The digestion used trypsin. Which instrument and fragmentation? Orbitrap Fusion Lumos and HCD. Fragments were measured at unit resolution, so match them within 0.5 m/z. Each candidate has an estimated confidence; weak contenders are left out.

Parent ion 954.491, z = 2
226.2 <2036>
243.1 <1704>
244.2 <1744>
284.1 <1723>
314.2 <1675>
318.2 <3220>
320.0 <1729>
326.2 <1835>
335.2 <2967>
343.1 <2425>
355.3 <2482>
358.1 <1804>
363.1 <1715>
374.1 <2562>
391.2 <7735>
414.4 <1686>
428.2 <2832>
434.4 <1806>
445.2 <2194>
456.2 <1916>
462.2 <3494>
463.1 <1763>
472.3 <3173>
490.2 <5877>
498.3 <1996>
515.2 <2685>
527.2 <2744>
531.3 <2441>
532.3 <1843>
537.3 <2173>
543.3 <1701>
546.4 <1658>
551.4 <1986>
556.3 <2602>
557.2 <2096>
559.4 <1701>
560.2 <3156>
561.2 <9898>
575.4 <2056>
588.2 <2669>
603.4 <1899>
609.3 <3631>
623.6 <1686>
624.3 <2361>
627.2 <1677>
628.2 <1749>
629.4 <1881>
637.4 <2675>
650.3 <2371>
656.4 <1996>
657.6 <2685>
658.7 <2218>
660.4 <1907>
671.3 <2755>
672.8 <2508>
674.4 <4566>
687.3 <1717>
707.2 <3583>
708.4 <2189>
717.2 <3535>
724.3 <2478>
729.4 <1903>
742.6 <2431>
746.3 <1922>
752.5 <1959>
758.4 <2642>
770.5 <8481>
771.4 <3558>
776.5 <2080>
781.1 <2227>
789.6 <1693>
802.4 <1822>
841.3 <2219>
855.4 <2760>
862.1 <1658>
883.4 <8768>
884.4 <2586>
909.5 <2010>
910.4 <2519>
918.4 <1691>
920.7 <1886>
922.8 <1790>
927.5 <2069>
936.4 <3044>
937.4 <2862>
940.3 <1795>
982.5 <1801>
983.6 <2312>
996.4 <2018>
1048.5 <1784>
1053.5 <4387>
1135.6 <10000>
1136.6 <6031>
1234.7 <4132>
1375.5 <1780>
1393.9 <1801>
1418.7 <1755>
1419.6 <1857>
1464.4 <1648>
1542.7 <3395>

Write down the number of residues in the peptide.
It has 18 residues.

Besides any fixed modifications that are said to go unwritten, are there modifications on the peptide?
Negative.

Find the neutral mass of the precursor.
Using (m/z − 1.00728) × 2, the mass is 1906.967 Da.

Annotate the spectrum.
708.4: y(6)
910.4: y(8)
1135.6: y(10)
1234.7: y(11)
1418.7: y(13)
320.0: b(3)
391.2: b(4)
490.2: b(5)
561.2: b(6)
674.4: b(7)
1542.7: b(15)
472.3: b(5)-H2O
543.3: b(6)-H2O
656.4: b(7)-H2O
1136.6: y(10) isotope
1419.6: y(13) isotope

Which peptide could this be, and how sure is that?
GDFAVAIVPQSDKDVLAY
Confidence: near certain

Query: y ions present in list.
y6, y8, y10, y11 and y13.

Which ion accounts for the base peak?
The peak at m/z 1135.6 is the ion y(10), which here means the last 10 residues (PQSDKDVLAY), charge 1+.

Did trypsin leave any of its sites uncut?
1, C-terminal to K13.

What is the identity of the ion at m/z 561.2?
The peak at m/z 561.2 belongs to b(6), i.e. the first 6 residues (GDFAVA), charge 1+.